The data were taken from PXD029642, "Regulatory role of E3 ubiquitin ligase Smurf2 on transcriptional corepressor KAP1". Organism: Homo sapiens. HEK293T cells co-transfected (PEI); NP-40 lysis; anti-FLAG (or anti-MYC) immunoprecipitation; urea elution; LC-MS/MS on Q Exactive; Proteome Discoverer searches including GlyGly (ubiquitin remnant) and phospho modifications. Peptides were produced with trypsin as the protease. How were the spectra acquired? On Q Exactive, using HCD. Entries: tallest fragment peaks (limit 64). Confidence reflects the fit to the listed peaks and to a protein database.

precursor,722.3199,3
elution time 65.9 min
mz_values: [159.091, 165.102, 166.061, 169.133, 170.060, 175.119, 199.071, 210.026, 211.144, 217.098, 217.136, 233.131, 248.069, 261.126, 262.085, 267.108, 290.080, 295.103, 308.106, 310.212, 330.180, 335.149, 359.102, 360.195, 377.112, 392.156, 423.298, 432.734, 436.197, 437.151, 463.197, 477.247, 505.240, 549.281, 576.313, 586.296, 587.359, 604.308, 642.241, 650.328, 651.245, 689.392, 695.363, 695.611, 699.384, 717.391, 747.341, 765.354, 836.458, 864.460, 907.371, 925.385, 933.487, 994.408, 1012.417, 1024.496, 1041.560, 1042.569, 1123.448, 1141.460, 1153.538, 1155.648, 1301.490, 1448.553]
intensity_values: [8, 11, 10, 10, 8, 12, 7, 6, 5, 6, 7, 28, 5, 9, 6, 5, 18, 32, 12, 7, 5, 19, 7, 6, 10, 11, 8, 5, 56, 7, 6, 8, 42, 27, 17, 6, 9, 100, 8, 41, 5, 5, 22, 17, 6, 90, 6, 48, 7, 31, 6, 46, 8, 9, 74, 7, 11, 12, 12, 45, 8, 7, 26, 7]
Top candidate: (fo)-HEPLVLFC(cam)ESC(cam)DTLTC(cam)R [moderate]
Assignments: 175.12 is y(1) | 335.15 is y(2) | 436.20 is y(3) | 549.28 is y(4) | 650.33 is y(5) | 765.35 is y(6) | 925.39 is y(7) | 463.20 is y(7)^2 | 1012.42 is y(8) | 1141.46 is y(9) | 1301.49 is y(10) | 651.25 is y(10)^2 | 1448.55 is y(11) | 166.06 is b(1) | 295.10 is b(2) | 392.16 is b(3) | 505.24 is b(4) | 604.31 is b(5) | 717.39 is b(6) | 864.46 is b(7) | 432.73 is b(7)^2 | 1024.50 is b(8) | 1153.54 is b(9) | 747.34 is y(6)-H2O | 907.37 is y(7)-H2O | 994.41 is y(8)-H2O | 1123.45 is y(9)-H2O | 642.24 is y(10)-H2O^2 | 586.30 is b(5)-H2O | 699.38 is b(6)-H2O | 267.11 is a(2) | 477.25 is a(4) | 576.31 is a(5) | 689.39 is a(6) | 211.14 is internal PL | 248.07 is internal SC(cam) | 262.09 is internal TC(cam) | 290.08 is internal C(cam)E | 308.11 is internal FC(cam) | 310.21 is internal PLV | 359.10 is internal C(cam)ES-H2O | 377.11 is internal C(cam)ES | 423.30 is internal PLVL | 437.15 is internal FC(cam)E